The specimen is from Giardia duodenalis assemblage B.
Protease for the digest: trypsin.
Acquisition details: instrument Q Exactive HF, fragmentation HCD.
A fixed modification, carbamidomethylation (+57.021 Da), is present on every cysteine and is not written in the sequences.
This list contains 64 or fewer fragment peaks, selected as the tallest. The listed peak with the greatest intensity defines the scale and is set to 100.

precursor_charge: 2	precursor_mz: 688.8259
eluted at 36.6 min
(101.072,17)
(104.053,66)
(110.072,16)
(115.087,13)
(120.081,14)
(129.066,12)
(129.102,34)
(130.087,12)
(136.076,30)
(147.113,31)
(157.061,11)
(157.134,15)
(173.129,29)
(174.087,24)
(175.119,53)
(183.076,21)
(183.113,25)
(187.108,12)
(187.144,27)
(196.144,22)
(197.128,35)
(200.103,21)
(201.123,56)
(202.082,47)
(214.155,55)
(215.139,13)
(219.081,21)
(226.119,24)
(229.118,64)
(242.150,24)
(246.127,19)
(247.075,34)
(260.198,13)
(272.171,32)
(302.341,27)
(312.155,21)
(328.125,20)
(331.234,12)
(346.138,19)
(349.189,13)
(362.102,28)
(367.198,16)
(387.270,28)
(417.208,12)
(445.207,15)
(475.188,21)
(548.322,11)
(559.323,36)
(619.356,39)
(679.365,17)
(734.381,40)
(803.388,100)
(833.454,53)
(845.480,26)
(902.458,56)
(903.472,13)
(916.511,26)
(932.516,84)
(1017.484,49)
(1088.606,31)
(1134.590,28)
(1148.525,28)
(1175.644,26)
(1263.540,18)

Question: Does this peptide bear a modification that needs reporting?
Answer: No.

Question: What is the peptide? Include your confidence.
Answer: LDMDVDEGDVLR
Estimated confidence: 90%

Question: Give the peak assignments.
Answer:
803.388  y7
104.053  imm. M
229.118  b2
201.123  a2
902.458  y8
175.119  y1
1017.484  y9
559.323  y5
1148.525  y10
387.270  y3
362.102  int(DMD)
475.188  b4
1263.540  y11
Apparently also in the isolation window: NSSGVVVDAYIPR/2 at m/z 688.86, with b2 202.082, y2 272.171, b4 346.138, b5 445.207, y4 548.322, y5 619.356, y6 734.381, y7 833.454, y8 932.516, y10 1088.606, y11 1175.644